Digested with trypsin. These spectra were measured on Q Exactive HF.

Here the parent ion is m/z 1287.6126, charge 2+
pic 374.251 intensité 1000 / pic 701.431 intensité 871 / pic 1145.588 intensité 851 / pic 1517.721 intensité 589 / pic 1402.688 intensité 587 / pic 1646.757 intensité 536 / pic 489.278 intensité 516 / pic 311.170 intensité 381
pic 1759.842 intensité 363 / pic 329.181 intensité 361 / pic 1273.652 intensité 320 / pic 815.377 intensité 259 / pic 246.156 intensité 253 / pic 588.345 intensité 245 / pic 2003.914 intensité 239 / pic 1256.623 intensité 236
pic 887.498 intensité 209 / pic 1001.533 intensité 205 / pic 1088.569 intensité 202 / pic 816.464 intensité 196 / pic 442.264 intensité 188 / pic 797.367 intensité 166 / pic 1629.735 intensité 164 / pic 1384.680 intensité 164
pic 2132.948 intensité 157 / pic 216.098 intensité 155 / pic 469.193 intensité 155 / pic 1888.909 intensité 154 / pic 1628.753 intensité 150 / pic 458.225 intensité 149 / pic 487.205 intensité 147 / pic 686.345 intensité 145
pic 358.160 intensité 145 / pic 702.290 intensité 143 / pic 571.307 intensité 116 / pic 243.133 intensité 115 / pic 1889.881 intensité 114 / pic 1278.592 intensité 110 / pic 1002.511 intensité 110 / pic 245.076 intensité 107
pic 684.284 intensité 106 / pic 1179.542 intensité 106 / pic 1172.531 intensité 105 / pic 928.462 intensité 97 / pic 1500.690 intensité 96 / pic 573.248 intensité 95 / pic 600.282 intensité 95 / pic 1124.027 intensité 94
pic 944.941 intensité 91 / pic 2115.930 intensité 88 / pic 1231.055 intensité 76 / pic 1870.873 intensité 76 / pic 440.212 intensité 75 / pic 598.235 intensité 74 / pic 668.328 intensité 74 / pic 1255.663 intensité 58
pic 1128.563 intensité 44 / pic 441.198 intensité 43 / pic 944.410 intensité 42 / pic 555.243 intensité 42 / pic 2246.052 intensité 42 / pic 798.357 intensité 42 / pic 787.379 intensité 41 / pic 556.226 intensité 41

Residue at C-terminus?
The residue is arginine (R).

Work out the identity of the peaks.
y2 +AR (246.156), y3 +K (374.251), y4 +D (489.278), y5 +V (588.345), y6 +L (701.431), y7 +D (816.464), y8 +A (887.498), y9 +N (1001.533), y10 +S (1088.569), y11 +G (1145.588), y12 +Q (1273.652), y13 +E (1402.688), y14 +D (1517.721), y15 +E (1646.757), y16 +L (1759.842), y17 +E (1888.909), y17^2 (944.941), y18 +D (2003.914), y19 +E (2132.948), y20 +L (2246.052), y22^2 +SQ (1231.055), b3 +ISQ (329.181), b4 +L (442.264), b5 +E (571.307), b6 +D (686.345), b7 +E (815.377), b8 +L (928.462), b10 +ED (1172.531), y11-NH3 (1128.563), y12-NH3 (1256.623), y13-H2O (1384.680), y14-NH3 (1500.690), y15-H2O (1628.753), y15-NH3 (1629.735), y17-H2O (1870.873), y19-NH3 (2115.930), b3-H2O (311.170), b6-H2O (668.328), b7-H2O (797.367), b7-NH3 (798.357), a7 (787.379), precursor-H2O^2 (1278.592), int. SQ (216.098), int. LE (243.133), int. ED (245.076), int. LED (358.160), int. SQLE (458.225), int. LEDE (487.205)

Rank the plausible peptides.
ISQLEDELEDEQGSNADLVDKAR, 99%

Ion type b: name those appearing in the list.
b3, b4, b5, b6, b7, b8 and b10.